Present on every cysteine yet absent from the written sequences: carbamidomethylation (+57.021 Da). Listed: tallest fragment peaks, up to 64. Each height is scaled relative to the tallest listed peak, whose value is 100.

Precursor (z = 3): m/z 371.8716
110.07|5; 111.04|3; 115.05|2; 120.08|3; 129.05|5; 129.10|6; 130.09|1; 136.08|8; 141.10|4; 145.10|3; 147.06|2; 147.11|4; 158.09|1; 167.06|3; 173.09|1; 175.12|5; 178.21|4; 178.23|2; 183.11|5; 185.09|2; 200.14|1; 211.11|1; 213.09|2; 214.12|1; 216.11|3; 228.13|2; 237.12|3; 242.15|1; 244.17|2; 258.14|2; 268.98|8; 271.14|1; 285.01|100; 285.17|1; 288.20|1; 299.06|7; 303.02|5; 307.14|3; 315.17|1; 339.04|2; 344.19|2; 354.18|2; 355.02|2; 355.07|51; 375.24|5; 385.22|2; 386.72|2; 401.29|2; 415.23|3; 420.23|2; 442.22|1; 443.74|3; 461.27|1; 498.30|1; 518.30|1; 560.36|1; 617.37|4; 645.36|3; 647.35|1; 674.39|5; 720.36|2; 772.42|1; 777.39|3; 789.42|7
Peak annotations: {"175.12": "y1", "288.20": "y2", "375.24": "y3", "617.37": "y4", "674.39": "y5", "789.42": "y6", "443.74": "y7 2+", "228.13": "b2", "158.09": "y1-NH3", "211.11": "b2-NH3", "200.14": "a2"}
Candidate: LNPDGK[GG]SIR (good)
Molecular formula: C46H80N16O16
Precursor error: -0.8 ppm
Share of listed intensity explained: 11%
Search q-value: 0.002
From protein: DnaJ homolog subfamily B member 1 (DNAJB1, P25685)
Location: 190-198
Protein's organism: Homo sapiens
Precursor neutral mass: 1112.593 Da
Order taken from the database: L1-N2

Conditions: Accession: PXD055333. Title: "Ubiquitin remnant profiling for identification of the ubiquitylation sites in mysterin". Organism(s): Homo sapiens. The sample: strain: HEK293T; material: cells; extract: K-ε-GG ubiquitin remnant peptide enrichment. The proteins were cleaved with trypsin. Setup: Orbitrap Fusion Lumos, HCD.